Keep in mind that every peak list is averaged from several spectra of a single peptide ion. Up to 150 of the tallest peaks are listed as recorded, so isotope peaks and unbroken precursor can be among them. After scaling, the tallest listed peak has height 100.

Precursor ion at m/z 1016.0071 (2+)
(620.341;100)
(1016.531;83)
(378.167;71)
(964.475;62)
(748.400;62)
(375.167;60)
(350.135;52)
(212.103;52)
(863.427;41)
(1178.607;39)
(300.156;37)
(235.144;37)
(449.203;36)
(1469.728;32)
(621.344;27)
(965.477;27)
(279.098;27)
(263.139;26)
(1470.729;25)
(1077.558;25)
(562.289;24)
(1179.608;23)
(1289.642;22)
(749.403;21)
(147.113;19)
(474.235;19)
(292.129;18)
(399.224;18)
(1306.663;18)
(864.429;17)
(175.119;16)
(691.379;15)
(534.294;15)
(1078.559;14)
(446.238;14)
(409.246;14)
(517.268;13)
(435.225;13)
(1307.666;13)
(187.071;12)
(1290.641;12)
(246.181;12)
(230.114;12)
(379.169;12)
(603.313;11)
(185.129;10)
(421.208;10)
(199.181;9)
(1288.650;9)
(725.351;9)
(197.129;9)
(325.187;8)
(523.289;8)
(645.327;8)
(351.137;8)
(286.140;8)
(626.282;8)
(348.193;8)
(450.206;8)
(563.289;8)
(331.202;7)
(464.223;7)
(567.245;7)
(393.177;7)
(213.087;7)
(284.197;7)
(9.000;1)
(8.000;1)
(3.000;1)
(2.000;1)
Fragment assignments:
y1 +K 147.113
y2 +V 246.181
y3 +Y 409.246
y4 +N 523.289
y5 +P 620.341
y6 +A 691.379
y7 +G 748.400
y8 +N(+0.98) 863.427
y9 +T 964.475
y10 +I 1077.558
y11 +T 1178.607
y12 +Q 1306.663
y13 +Y 1469.728
b2 +VY 263.139
b3 +D 378.167
b4 +A 449.203
b5 +L 562.289
b6 +Y 725.351
y5-NH3 603.313
y12-H2O 1288.650
y12-NH3 1289.642
y12-NH3^2 645.327
a2 235.144
a4 421.208
a5 534.294
AL internal 185.129
DA internal 187.071
PN internal 212.103
QT internal 230.114
YD internal 279.098
YQ internal 292.129
DAL internal 300.156
ALY internal 348.193
YDA internal 350.135
PNY internal 375.167
YQT internal 393.177
PNYV internal 474.235
YDA internal isotope 351.137
b3 isotope 379.169
b4 isotope 450.206
b5 isotope 563.289
y5 isotope 621.344
y7 isotope 749.403
y8 isotope 864.429
y9 isotope 965.477
y10 isotope 1078.559
y11 isotope 1179.608
y12-NH3 isotope 1290.641
y12 isotope 1307.666
y13 isotope 1470.729
ID: VYDALYQTITN(+0.98)GAPNYVK
Certainty: 0.99
Theoretical neutral mass: 2029.9997 Da
Share of listed intensity explained: 84%
Bonds covered: 16 of 17
Order not fixed by the main ion series: V1-Y2

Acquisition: In terms of species, the sample is from Escherichia coli. Fragmentation | HCD.